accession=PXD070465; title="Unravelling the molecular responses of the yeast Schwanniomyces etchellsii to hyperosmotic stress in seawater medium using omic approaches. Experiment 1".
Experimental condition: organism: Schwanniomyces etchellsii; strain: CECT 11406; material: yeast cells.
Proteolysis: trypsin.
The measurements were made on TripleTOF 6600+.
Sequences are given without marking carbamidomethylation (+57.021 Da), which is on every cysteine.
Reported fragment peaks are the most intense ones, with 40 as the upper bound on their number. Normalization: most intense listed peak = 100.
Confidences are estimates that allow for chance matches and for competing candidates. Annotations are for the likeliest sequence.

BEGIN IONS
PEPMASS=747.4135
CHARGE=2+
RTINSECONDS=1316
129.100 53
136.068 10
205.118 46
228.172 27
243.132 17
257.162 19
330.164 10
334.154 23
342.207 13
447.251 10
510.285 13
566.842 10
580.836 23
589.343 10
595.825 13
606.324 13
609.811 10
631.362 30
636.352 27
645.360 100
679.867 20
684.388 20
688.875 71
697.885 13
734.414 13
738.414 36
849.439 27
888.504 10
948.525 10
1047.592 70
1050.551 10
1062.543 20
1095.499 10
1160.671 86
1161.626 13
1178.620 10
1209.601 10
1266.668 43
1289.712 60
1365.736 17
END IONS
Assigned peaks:
b12^2	645.360
b11	1160.671
b13^2	688.875
b10	1047.592
b12	1289.712
y2	205.118
y12	1266.668
p-H2O^2	738.414
b2	228.172
b12-H2O^2	636.352
b8	849.439
y3	334.154
b11^2	580.836
b13-H2O^2	679.867
int(LE)	243.132
y13	1365.736
b6	606.324
b7	734.414
y11-H2O	1161.626
int(LES)	330.164
y4	447.251
y8	888.504
b9	948.525
Candidate: KVSSGFKDVVLESV 0.99
Mods: none; Chemical formula: C67H112N16O22; Backbone bonds with an ion: 10 of 13; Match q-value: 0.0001; Residues whose order the peaks leave open: S3-F6